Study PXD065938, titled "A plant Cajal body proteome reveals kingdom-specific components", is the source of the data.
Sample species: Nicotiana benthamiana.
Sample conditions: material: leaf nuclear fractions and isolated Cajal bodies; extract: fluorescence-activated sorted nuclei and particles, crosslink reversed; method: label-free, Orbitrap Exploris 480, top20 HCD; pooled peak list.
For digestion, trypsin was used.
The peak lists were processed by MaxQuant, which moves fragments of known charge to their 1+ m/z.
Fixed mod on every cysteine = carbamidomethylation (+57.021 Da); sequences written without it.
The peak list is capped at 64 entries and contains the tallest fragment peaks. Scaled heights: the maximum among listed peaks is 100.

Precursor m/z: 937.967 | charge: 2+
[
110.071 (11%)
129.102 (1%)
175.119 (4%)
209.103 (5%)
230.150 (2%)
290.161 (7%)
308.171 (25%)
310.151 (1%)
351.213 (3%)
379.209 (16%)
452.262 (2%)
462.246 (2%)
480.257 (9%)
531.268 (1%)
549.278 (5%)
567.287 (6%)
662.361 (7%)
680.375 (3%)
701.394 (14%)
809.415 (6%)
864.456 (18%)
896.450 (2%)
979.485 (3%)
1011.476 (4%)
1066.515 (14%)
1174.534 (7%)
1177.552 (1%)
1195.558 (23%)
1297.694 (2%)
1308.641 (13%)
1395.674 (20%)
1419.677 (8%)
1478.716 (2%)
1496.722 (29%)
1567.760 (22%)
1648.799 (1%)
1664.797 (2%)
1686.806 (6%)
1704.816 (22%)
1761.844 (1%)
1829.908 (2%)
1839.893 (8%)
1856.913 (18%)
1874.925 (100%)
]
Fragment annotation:
- Imm-H, 110.071
- y1, 175.119
- HA internal, 209.103
- b3-18, 290.161
- b3, 308.171
- HAT internal, 310.151
- a4, 351.213
- b4, 379.209
- a5, 452.262
- b5-18, 462.246
- b5, 480.257
- b6-18, 549.278
- b6, 567.287
- b7-18, 662.361
- b7, 680.375
- y7, 701.394
- b8, 809.415
- y8, 864.456
- b9, 896.450
- y9, 979.485
- b10, 1011.476
- y10, 1066.515
- b11, 1174.534
- y11-18, 1177.552
- y11, 1195.558
- y12, 1308.641
- y13, 1395.674
- y14-18, 1478.716
- y14, 1496.722
- y15, 1567.760
- y16-18, 1686.806
- y16, 1704.816
- parent, 1874.925
Suggested sequence: GLHATSIESDYPGSTLAR
Confidence in the match: 99%
Molecular formula: C80H127N23O29; Monoisotopic mass: 1873.9170 Da; Explained intensity: 90%; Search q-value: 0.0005; Order not fixed by the main ion series: G1-L2, P12-A17